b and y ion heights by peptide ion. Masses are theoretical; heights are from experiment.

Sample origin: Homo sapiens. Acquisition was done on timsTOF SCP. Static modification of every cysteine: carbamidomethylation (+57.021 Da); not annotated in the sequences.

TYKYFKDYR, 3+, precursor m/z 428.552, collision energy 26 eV
[265.118, 36] b2
[338.182, 100] y2
[393.213, 41] b3
[446.222, 73] y6^2
[453.209, 46] y3
[510.269, 56] y7^2
[555.269, 22] b8^2
[556.277, 12] b4
[581.304, 28] y4
[591.801, 25] y8^2
[703.345, 12] b5
[728.373, 36] y5
[831.440, 21] b6
[891.436, 22] y6

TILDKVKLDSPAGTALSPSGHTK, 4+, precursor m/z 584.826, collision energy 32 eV
[215.139, 32] b2
[248.160, 28] y2
[313.666, 100] y6^2
[357.182, 50] y7^2
[385.219, 35] y3
[442.241, 41] y4
[443.250, 41] b4
[456.300, 28] b8^2
[499.767, 64] y10^2
[513.813, 38] b9^2
[528.278, 18] y11^2
[529.273, 26] y5
[557.329, 51] b10^2
[605.856, 66] b11^2
[612.323, 15] y13^2
[626.326, 62] y6
[641.374, 31] b12^2
[669.885, 28] b13^2
[670.413, 15] b6
[713.352, 5] y15^2
[713.358, 61] y7
[720.409, 28] b14^2
[755.927, 43] b15^2
[798.508, 43] b7
[826.442, 11] y8
[897.479, 22] y9
[1026.619, 5] b9
[1055.548, 24] y11
[1113.651, 22] b10

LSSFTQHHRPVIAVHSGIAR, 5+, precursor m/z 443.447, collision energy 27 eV
[320.680, 39] y6^2
[359.240, 60] y3
[370.214, 60] y7^2
[416.262, 23] y4
[469.728, 72] b8^2
[503.294, 100] y5
[638.386, 13] y12^2
[640.353, 79] y6
[645.839, 77] b11^2
[706.915, 25] y13^2
[739.421, 42] y7
[775.445, 32] y14^2
[810.458, 17] y8
[923.542, 21] y9
[1119.663, 19] y11

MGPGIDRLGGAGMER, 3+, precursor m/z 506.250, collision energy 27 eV
[282.134, 4] y5^2
[286.122, 3] b3
[304.162, 4] y2
[339.155, 3] y7^2
[343.143, 8] b4
[395.697, 6] y8^2
[420.723, 1] b8^2
[435.202, 3] y3
[456.228, 3] b5
[473.748, 19] y9^2
[477.745, 3] b10^2
[492.223, 4] y4
[513.263, 4] b11^2
[531.261, 34] y10^2
[563.261, 4] y5
[571.254, 2] b6
[587.803, 22] y11^2
[607.294, 4] b13^2
[616.314, 35] y12^2
[620.282, 8] y6
[664.841, 58] y13^2
[671.816, 4] b14^2
[677.304, 13] y7
[693.351, 100] y14^2
[727.356, 3] b7
[790.388, 5] y8
[897.461, 2] b9
[954.483, 2] b10
[1025.520, 1] b11
[1061.516, 2] y10
[1082.541, 1] b12
[1174.600, 1] y11
[1213.582, 2] b13

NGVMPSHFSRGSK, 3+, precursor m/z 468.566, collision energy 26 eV
[271.140, 41] b3
[291.166, 35] y3
[402.181, 32] b4
[409.717, 56] y7^2
[435.700, 96] b8^2
[453.233, 84] y8^2
[501.759, 100] y9^2
[534.299, 68] y5
[567.280, 69] y10^2
[585.777, 56] b11^2
[616.814, 33] y11^2
[645.325, 55] y12^2
[681.368, 64] y6
[818.427, 29] y7
[905.459, 39] y8
[1002.512, 36] y9

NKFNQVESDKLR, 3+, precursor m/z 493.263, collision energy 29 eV
[266.166, 6] y4^2
[288.203, 46] y2
[309.682, 81] y5^2
[366.195, 29] b6^2
[374.203, 8] y6^2
[390.214, 14] b3
[416.298, 53] y3
[423.738, 60] y7^2
[504.257, 32] b4
[531.325, 30] y4
[544.788, 61] y9^2
[618.323, 35] y10^2
[618.357, 100] y5
[632.315, 39] b5
[682.370, 6] y11^2
[731.383, 26] b6
[747.400, 66] y6
[846.468, 48] y7
[974.527, 29] y8

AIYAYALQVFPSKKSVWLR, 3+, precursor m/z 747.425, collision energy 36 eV
[348.192, 96] b3
[419.229, 56] b4
[474.282, 39] y3
[502.306, 48] y8^2
[550.832, 42] y9^2
[573.351, 56] y4
[582.292, 38] b5
[624.367, 59] y10^2
[653.329, 38] b6
[660.383, 48] y5
[673.901, 100] y11^2
[737.930, 57] y12^2
[766.413, 48] b7
[788.478, 46] y6
[794.472, 78] y13^2
[829.991, 52] y14^2
[911.522, 73] y15^2
[947.041, 17] y16^2
[1003.605, 19] y8
[1028.573, 7] y17^2
[1100.657, 34] y9
[1247.726, 7] y10
[1346.794, 17] y11

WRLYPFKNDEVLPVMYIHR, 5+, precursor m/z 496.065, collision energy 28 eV
[343.188, 100] b2
[425.262, 74] y3
[456.272, 66] b3
[458.247, 64] y7^2
[553.301, 93] b8^2
[588.325, 65] y4
[610.814, 53] b9^2
[619.335, 84] b4
[719.366, 87] y5
[818.434, 36] y6
[863.456, 58] b6
[991.551, 33] b7

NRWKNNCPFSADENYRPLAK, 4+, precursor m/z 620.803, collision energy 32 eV
[218.150, 62] y2
[271.151, 71] b2
[331.234, 31] y3
[350.188, 53] b5^2
[407.209, 97] b6^2
[428.287, 86] y4
[431.251, 55] y7^2
[457.231, 40] b3
[487.225, 77] b7^2
[495.772, 98] y8^2
[535.751, 47] b8^2
[553.285, 47] y9^2
[584.388, 48] y5
[585.326, 100] b4
[588.804, 73] y10^2
[609.285, 48] b9^2
[632.320, 61] y11^2
[652.801, 76] b10^2
[699.369, 56] b5
[705.854, 77] y12^2
[745.833, 84] b12^2
[747.451, 58] y6
[754.381, 58] y13^2
[810.355, 38] b13^2
[813.411, 44] b6
[861.494, 58] y7
[867.376, 77] b14^2
[973.442, 30] b7
[990.537, 39] y8
[1026.958, 74] b16^2
[1105.564, 30] y9
[1176.601, 32] y10
[1263.633, 8] y11